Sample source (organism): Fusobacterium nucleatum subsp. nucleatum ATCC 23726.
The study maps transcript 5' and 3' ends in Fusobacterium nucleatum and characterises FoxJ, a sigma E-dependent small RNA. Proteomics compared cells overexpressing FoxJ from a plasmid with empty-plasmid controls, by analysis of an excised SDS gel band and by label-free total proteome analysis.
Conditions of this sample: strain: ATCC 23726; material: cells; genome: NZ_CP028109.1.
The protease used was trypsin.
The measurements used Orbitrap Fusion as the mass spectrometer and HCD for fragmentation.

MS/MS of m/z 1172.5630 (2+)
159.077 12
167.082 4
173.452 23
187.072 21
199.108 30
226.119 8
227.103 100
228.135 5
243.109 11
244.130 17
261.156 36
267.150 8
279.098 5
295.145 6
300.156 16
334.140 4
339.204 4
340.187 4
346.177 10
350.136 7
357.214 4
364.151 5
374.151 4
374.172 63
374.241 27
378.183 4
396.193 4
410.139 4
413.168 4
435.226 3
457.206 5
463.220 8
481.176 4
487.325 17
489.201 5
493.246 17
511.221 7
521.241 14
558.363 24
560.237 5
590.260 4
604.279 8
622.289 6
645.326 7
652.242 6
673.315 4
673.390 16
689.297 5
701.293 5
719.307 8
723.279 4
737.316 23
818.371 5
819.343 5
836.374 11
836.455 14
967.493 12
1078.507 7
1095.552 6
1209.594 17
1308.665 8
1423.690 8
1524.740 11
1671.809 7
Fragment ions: 261.156 y2 | 374.241 y3 | 487.325 y4 | 558.363 y5 | 673.390 y6 | 836.455 y7 | 967.493 y8 | 1095.552 y9 | 1209.594 y10 | 1308.665 y11 | 1423.690 y12 | 1524.740 y13 | 1671.809 y14 | 187.072 b2 | 300.156 b3 | 673.315 b6 | 244.130 y2-17 | 357.214 y3-17 | 159.077 a2 | 645.326 a6 | 340.187 int LPE | 350.136 int YDA | 364.151 int FTD | 374.151 int NQM | 374.172 int PEF | 378.183 int FFT-18 | 396.193 int FFT | 410.139 int MYD | 457.206 int DVNQ | 463.220 int FTDV | 481.176 int MYDA | 511.221 int FFTD | 521.241 int PEFF | 622.289 int PEFFT | 737.316 int PEFFTD
Possible identities:
1. DALPEFFTDVNQMYDALLNK: 0.99
Chemical formula: C106H158N24O34S
Precursor error: +0.9 ppm
Bond coverage: 15 of 19
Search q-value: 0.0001
Protein match: glycerophosphodiester phosphodiesterase (glpQ, D5REY0)
Residues: 313-332
Protein's organism: Fusobacterium nucleatum
Observed mass: 2343.111 Da
Residues whose order the peaks leave open: D1-A2, P4-F6, N19-K20